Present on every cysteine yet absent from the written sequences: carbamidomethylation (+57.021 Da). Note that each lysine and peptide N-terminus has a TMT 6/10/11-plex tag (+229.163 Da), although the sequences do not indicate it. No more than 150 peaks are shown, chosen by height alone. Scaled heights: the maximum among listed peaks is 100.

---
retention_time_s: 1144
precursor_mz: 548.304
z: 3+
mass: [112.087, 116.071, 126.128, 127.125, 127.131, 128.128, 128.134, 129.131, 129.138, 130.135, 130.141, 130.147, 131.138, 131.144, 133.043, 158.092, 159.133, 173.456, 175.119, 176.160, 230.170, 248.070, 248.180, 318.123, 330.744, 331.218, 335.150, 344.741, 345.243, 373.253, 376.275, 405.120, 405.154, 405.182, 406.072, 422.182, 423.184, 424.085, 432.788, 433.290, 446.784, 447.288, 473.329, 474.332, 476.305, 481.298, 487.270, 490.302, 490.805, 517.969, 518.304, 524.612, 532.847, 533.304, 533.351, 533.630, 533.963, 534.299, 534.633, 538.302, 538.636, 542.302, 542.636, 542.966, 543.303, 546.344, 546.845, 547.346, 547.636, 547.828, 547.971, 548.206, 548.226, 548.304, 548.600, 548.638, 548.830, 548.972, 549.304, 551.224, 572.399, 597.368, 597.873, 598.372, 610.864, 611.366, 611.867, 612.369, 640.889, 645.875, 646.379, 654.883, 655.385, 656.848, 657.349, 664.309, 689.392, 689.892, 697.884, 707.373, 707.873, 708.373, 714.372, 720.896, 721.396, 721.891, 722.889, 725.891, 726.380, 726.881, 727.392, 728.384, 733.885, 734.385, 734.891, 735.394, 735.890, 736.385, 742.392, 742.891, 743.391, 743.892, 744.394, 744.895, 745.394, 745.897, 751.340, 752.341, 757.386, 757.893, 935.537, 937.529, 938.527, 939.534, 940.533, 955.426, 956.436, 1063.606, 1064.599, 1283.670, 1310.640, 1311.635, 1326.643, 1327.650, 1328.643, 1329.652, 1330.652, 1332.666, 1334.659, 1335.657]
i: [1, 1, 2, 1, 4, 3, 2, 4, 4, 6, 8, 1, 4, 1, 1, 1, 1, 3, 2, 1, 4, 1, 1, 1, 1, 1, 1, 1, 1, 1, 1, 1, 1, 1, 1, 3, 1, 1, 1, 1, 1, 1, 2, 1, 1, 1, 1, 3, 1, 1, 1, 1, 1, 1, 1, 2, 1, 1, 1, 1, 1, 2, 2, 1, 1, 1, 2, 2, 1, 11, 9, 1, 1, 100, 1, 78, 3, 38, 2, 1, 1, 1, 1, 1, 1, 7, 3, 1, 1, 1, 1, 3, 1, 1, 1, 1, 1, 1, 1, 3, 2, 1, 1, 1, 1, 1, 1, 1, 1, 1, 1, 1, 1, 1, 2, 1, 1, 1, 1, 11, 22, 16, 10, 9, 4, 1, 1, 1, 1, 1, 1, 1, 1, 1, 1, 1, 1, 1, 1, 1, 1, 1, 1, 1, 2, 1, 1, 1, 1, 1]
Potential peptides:
1. TKGFSLESCR | very high, 99%
Modifications: only the fixed ones; Elemental formula: C65[13C]8H121N17[15N]2O21S; Organism: Homo sapiens; Order not fixed by the main ion series: none
Peak annotations: 548.304 precursor+++, 548.638 precursor+++ M+1, 548.972 precursor+++ M+2, 130.141 reporter ion, 611.366 b7++, 130.135 reporter ion, 131.138 reporter ion, 129.131 reporter ion, 127.131 reporter ion, 129.138 reporter ion, 230.170 tag ion, 611.867 b7++ M+1, 128.128 reporter ion, 422.182 y3, 654.883 b8++, 490.302 b5++, 175.119 y1, 542.302 precursor-H2O+++, 734.891 b9++, 549.304 precursor+++ M+3, 126.128 reporter ion, 128.134 reporter ion, 542.636 precursor-H2O+++ M+1, 645.875 b8-H2O++, 655.385 b8++ M+1, 751.340 y6, 656.848 y9++, 735.394 b9++ M+1, 612.369 b7++ M+2, 955.426 y8, 127.125 reporter ion, 446.784 b4++, 158.092 y1-NH3, 542.966 precursor-H2O+++ M+2, 735.890 b9++ M+2, 405.154 y3-NH3, 318.123 y2-NH3, 664.309 y5, 133.043 imm C(cam), 490.805 b5++ M+1, 331.218 b1, 646.379 b8-H2O++ M+1, 657.349 y9++ M+1, 551.224 y4, 344.741 b2++, 112.087 imm R-NH3, 725.891 b9-H2O++, 447.288 b4++ M+1, 373.253 b3++, 131.144 reporter ion, 345.243 b2++ M+1, 543.303 precursor-H2O+++ M+3, 956.436 y8 M+1, 481.298 b5-H2O++, 752.341 y6 M+1, 423.184 y3 M+1, 130.147 reporter ion, 726.881 b9-NH3++ M+1, 726.380 b9-NH3++, 335.150 y2

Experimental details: Source organism: Homo sapiens. The study asks why semen from a short ejaculatory abstinence gives better sperm quality and IVF outcomes. Normal men gave a semen sample after 3–7 days of abstinence and a second one after 1–3 hours, and sperm proteomes and protein lysine modifications were compared between the two abstinence periods. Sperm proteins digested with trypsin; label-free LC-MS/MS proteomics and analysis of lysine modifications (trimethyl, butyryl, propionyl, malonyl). Recorded for this sample: material: sperm from semen; clinical group: normal. The protease used was trypsin. Data were collected with HCD fragmentation on Orbitrap Fusion.